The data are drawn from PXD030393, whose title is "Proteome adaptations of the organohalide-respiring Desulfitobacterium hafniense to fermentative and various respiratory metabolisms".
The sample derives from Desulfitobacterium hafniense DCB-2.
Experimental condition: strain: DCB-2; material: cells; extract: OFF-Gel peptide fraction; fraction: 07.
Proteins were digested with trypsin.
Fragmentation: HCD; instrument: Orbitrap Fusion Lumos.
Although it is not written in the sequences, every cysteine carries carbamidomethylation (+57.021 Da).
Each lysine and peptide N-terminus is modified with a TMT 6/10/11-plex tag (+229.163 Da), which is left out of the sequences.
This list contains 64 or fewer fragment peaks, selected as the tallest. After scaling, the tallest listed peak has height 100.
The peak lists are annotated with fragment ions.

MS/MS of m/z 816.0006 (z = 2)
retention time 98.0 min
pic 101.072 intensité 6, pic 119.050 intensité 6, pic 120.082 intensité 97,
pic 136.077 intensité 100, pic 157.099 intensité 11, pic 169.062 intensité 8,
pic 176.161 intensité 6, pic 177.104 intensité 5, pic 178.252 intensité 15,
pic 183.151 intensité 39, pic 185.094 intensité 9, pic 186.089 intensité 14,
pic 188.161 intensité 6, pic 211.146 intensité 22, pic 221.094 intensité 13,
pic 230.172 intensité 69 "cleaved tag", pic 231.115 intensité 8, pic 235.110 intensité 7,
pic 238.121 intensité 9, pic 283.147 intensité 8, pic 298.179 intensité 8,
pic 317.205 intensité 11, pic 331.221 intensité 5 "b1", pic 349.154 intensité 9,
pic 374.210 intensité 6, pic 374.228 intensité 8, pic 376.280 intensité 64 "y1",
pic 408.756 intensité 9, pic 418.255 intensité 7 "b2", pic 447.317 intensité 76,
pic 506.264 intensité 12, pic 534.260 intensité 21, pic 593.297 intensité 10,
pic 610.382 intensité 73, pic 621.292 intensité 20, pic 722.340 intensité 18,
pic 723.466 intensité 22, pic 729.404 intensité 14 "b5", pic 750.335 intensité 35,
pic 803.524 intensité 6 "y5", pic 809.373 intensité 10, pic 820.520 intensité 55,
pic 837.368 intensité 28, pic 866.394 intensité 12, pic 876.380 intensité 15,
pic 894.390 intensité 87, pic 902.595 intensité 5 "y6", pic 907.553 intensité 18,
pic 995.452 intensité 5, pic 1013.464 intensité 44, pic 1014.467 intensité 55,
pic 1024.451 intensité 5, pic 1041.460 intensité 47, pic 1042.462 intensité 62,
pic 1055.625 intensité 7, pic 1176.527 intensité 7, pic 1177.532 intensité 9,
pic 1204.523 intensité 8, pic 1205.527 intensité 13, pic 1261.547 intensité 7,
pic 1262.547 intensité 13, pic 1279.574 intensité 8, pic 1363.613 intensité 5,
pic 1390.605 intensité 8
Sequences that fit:
  TSPVDVSNLLK (90%)
Calculated mass: 1629.9707 Da
Mass error: +9.8 ppm
Intensity explained: 12%
Protein match: 3'-5' exonuclease DinG (dinG, B8FZZ1)
Protein positions: 649-659